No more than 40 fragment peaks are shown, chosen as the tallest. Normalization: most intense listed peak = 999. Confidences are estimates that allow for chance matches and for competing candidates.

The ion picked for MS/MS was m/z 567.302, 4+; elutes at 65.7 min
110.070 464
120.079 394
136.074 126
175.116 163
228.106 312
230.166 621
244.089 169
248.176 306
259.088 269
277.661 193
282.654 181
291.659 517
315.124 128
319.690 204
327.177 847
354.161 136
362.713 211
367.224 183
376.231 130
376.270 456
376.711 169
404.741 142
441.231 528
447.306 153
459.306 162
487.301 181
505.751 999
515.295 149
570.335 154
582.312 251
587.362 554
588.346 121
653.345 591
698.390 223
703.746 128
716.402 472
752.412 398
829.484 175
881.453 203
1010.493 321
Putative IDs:
1) [TMT6plex]-HSQAVEELADQLEQT[Dehydrated]K[TMT6plex] - probable
Modified residues: a TMT 6/10/11-plex tag on the N-terminus, dehydration on T15 and a TMT 6/10/11-plex tag on K16
Formula: C92[13C]8H162N24[15N]2O33
Monoisotopic mass: 2265.2007 Da
Matched intensity: 75%
Taxon: Mus musculus
Explained peaks:
110.070 immonium H
230.166 cleaved tag
244.089 DQ internal
259.088 EE internal
282.654 b(3)-H2O 2+
291.659 b(3) 2+
315.124 ADQ internal
327.177 b(4) 2+
367.224 b(1)
376.270 y(1)
376.711 b(5) 2+
441.231 b(6) 2+
459.306 y(2)
505.751 b(7) 2+
570.335 y(3)-NH3
582.312 b(3)
587.362 y(3)
653.345 b(4)
698.390 y(4)-H2O
716.402 y(4)
752.412 b(5)
829.484 y(5)
881.453 b(6)
1010.493 b(7)

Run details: Source organism: Mus musculus. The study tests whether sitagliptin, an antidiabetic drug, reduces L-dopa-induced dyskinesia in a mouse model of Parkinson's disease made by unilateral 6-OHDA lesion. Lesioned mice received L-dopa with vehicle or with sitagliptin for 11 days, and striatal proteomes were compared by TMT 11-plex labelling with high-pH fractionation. Cleaved with trypsin. Instrument: Orbitrap Exploris 240, HCD.